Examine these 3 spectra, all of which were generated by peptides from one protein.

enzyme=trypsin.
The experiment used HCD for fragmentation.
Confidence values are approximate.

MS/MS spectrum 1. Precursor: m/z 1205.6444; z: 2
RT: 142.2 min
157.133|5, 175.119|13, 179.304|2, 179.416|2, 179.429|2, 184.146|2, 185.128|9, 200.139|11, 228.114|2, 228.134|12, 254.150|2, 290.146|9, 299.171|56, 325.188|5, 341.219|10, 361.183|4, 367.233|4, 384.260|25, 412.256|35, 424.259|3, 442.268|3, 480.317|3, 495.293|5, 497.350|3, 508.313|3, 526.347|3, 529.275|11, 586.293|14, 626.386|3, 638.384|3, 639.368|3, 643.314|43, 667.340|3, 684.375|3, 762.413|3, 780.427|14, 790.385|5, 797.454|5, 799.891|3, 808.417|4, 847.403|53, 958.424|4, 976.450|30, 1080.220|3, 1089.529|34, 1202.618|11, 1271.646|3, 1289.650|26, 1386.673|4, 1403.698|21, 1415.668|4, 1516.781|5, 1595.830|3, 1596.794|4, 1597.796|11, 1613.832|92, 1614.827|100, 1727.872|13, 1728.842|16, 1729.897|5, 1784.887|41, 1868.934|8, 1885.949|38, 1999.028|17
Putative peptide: ALNILTGNPLNSLLEGFGGPAADR
Conf.: near certain, 99%
Peak labels:
157.133: a2+
175.119: y1+
185.128: b2+
200.139: internal LN-CO
228.134: internal LN
290.146: y2+
299.171: b3+
325.188: internal NPL
341.219: internal LNI
361.183: y3+
384.260: a4+
412.256: b4+
442.268: internal NILT
508.313: b5-NH3+
529.275: y5+
586.293: y6+
626.386: b6+
638.384: internal PLNSLL
643.314: y7+
780.427: b8-NH3+
790.385: y8+
797.454: b8+
847.403: y9+
976.450: y10+
1089.529: y11+
1202.618: y12+
1271.646: y13-H2O+
1289.650: y13+
1386.673: y14-NH3+
1403.698: y14+
1516.781: y15+
1595.830: y16-H2O+
1596.794: y16-NH3+
1613.832: y16+
1614.827: y16+ isotope
1727.872: y17+
1784.887: y18+
1868.934: y19-NH3+
1885.949: y19+
1999.028: y20+

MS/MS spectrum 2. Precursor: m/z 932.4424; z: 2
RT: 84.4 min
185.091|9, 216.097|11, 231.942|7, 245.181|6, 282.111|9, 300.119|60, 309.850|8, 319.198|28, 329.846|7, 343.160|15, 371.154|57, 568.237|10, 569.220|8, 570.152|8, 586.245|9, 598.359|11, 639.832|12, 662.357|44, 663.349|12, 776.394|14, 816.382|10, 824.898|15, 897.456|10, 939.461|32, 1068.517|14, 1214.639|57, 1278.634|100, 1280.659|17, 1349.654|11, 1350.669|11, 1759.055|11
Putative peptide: TNPSDAPLEYNPM[Oxidation]VATK
Conf.: near certain, 99%
Peak labels:
185.091: internal PS
216.097: b2+
282.111: internal PSD-H2O
300.119: internal PSD
319.198: y3+
371.154: internal PSDA
568.237: b6-H2O+
569.220: b6-NH3+
586.245: b6+
598.359: y6-CH4SO+
639.832: y11++
662.357: y6+
776.394: y7+
816.382: y15-NH3++
824.898: y15++
939.461: y8+
1068.517: y9+
1214.639: y11-CH4SO+
1278.634: y11+
1349.654: y12+
1350.669: y12+ isotope

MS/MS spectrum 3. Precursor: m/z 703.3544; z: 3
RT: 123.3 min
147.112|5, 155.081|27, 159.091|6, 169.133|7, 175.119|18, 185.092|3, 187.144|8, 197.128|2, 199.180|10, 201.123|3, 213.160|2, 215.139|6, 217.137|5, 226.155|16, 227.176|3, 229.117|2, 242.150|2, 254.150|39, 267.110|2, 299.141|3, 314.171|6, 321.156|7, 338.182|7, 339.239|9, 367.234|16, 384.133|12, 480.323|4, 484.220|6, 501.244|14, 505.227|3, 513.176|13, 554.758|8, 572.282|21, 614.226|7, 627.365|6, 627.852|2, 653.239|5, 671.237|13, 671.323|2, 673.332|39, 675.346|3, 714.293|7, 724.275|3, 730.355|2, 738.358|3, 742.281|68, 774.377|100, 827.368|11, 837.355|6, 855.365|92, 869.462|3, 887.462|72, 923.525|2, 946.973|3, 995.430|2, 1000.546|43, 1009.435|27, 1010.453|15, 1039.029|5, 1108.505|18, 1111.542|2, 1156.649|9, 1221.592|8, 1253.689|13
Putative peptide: DMHETGAIPGVLITTAYYR
Conf.: near certain, 99%
Peak labels:
155.081: internal PG
175.119: y1+
187.144: internal IT-CO
197.128: internal IT-H2O
199.180: internal LI-CO
213.160: internal VL
215.139: internal IT
227.176: internal LI
242.150: internal GAI
254.150: internal PGV
267.110: internal HE
321.156: y2-NH3+
338.182: y2+
367.234: internal IPGV
384.133: b3+
484.220: y3-NH3+
501.244: y3+
505.227: b10++
513.176: b4+
554.758: b11++
572.282: y4+
614.226: b5+
653.239: b6-H2O+
673.332: y5+
724.275: b7-H2O+
742.281: b7+
774.377: y6+
827.368: a8+
837.355: b8-H2O+
855.365: b8+
887.462: y7+
1000.546: y8+
1009.435: b10+
1108.505: b11+
1221.592: b12+
1253.689: y11+

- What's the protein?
  Uncharacterized protein (B9G79_12915, A0A1Z3NA96, Bdellovibrio bacteriovorus).

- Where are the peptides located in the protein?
  TNPSDAPLEYNPMVATK (77-93), ALNILTGNPLNSLLEGFGGPAADR (203-226), DMHETGAIPGVLITTAYYR (398-416).

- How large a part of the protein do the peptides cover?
  The sequence coverage is 60 of 561 residues, equal to 11%.